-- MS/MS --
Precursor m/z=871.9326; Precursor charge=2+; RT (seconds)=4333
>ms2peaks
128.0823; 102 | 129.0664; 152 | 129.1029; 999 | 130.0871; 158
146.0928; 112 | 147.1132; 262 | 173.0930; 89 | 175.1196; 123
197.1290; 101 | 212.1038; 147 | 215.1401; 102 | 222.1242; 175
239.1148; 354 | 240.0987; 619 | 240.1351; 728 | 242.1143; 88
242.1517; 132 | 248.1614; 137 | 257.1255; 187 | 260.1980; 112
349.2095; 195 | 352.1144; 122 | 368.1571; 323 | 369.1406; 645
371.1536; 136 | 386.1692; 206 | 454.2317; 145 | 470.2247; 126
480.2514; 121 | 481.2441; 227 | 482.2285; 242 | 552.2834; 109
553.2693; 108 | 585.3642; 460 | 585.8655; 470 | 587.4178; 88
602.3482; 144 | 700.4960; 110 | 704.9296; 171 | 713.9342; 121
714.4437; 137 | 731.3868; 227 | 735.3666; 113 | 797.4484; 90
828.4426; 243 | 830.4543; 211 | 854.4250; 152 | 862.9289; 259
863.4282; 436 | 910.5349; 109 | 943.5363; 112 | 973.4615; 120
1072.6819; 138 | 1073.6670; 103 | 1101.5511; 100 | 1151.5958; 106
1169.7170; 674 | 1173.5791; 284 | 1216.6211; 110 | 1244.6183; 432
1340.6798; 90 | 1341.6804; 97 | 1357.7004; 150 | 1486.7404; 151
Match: QQEIASITEQLMTTK with a sodium ion in place of a proton (+21.982 Da) (unlocalised)
Estimated probability: 0.90
Protein: Telomere-associated protein RIF1 (RIF1, Q5UIP0) | Protein positions: 218-232 | Taxon: Homo sapiens
Explained peaks: 129.1029 -> y1-18 | 130.0871 -> y1-17 | 147.1132 -> y1 | 197.1290 -> internal-IT-18 | 215.1401 -> internal-IT | 239.1148 -> b2-18 | 240.0987 -> b2-17 | 242.1517 -> internal-QL | 248.1614 -> y2 | 257.1255 -> b2 | 349.2095 -> y3 | 368.1571 -> b3-18 | 369.1406 -> b3-17 | 386.1692 -> b3 | 480.2514 -> y4 | 481.2441 -> b4-18 | 482.2285 -> b4-17 | 552.2834 -> b5-18 | 553.2693 -> b5-17 | 735.3666 -> y13-17^2 | 854.4250 -> b8-17 | 862.9289 -> precursor-18^2 | 863.4282 -> precursor-17^2 | 973.4615 -> y8 | 1173.5791 -> y10 | 1244.6183 -> y11 | 1340.6798 -> y12-17 | 1341.6804 -> y12-17 isotope | 1357.7004 -> y12 | 1486.7404 -> y13

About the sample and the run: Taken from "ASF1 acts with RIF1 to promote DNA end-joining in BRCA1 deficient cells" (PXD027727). Organism of origin: Homo sapiens. Experimental condition: strain: HEK293T; material: cells; genotype: SFB tag knock-in at endogenous RIF1 N-terminus; treatment: bait: SFB-RIF1; extract: chromatin fraction, tandem affinity purification. Enzyme: trypsin. Tandem mass spectra were obtained on Q Exactive HF by means of HCD fragmentation.